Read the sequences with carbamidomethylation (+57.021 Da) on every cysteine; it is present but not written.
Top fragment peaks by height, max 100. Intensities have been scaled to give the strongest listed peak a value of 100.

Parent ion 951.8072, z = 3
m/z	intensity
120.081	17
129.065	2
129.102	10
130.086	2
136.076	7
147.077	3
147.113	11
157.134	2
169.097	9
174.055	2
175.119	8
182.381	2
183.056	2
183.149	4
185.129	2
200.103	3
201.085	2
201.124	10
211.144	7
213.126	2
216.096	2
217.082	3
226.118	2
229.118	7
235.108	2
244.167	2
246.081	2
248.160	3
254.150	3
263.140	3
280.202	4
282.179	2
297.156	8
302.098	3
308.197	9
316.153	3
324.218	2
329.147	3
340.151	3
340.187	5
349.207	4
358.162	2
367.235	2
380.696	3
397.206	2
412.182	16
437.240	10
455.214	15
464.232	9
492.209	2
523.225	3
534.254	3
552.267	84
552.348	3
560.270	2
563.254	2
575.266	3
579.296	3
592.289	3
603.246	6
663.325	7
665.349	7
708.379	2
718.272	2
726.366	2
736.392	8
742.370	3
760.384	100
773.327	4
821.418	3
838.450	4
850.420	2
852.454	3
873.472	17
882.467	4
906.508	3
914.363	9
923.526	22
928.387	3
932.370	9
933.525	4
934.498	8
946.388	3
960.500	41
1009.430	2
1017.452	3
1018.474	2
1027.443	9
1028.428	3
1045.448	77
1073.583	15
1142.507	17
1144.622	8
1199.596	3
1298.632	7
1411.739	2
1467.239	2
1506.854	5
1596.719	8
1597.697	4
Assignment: VN(deam)GEMGLDDLPPIEDLAISLPAQDTTK
Match confidence: probable
Other contenders: none found
Calculated monoisotopic mass: 2852.4001 Da
Cleavages seen: 15 of 26
From protein: H/ACA ribonucleoprotein complex non-core subunit NAF1 (LOC118272235, A0A2H1WCT7)
Taxon: Spodoptera frugiperda
Precursor neutral mass: 2852.400 Da
Order taken from the database: V1-D9, P12-D15
Annotated peaks: 760.384: y7, 552.267: PPIED internal, 1045.448: b10, 960.500: y9, 873.472: y8, 1142.507: b11, 412.182: PAQD internal, 1073.583: y10, 455.214: PIED internal, 147.113: y1, 129.102: y1-H2O, 201.124: IS internal, 437.240: y8^2+, 914.363: b9-H2O, 308.197: LPP internal, 1027.443: b10-H2O, 464.232: y4, 169.097: PA internal, 932.370: b9, 1596.719: b15, 1144.622: y11, 297.156: PAQ internal, 211.144: LP internal, 663.325: y6, 229.118: LD internal, 665.349: PPIEDL internal, 340.187: PIE internal, 349.207: y3, 183.149: LP-CO internal, 592.289: y5, 217.082: DT internal, 575.266: y5-NH3, 248.160: y2, 1017.452: a10, 302.098: N(deam)GE internal, 1028.428: b10-NH3, 742.370: y7-H2O, 200.103: AQ internal, 380.696: y7^2+, 340.151: IED-H2O internal, 130.086: y1-NH3, 185.129: LA internal, 157.134: LA-CO internal, 282.179: LPA internal, 358.162: IED internal

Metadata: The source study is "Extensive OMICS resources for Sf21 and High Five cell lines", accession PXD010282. Species listed for the study: Spodoptera frugiperda and Trichoplusia ni. Experimental condition: strain: Sf21; material: cells; extract: tryptic peptides, high pH reversed-phase prefractionated; method: MaxQuant Andromeda peak list, HCD FTMS. The proteins had been digested by trypsin. Note that fragments of known charge are reported as if singly charged.